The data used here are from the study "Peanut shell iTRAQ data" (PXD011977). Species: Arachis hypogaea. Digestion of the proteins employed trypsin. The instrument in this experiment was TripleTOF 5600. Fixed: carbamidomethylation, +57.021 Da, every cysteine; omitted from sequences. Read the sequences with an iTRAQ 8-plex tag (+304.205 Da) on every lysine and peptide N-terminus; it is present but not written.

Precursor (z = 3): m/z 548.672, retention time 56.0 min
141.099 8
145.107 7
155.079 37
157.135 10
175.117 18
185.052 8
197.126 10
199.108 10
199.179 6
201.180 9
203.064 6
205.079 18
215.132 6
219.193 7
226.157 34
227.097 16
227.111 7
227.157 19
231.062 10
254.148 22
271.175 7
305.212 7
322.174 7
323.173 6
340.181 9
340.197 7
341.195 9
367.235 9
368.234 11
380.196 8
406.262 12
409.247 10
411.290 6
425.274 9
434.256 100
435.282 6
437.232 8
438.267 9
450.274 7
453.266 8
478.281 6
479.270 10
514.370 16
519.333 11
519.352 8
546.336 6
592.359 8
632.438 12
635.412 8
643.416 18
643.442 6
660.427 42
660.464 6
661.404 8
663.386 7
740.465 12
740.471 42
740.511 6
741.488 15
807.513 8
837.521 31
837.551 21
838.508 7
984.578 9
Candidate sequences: {"ELIFPPELLLR": "secure, 99%"}
Molecular formula: C72[13C]7H130N17[15N]O19
Theoretical neutral mass: 1642.9965 Da
Cleavages seen: 7 of 10
Interpreted peaks: 175.117 y1 | 271.175 y2-NH3 | 305.212 intact tag | 406.262 a1 | 434.256 b1 | 514.370 y4 | 519.352 a2 | 632.438 a3 | 643.416 y5 | 660.427 b3 | 740.465 y6 | 837.521 y7 | 984.578 y8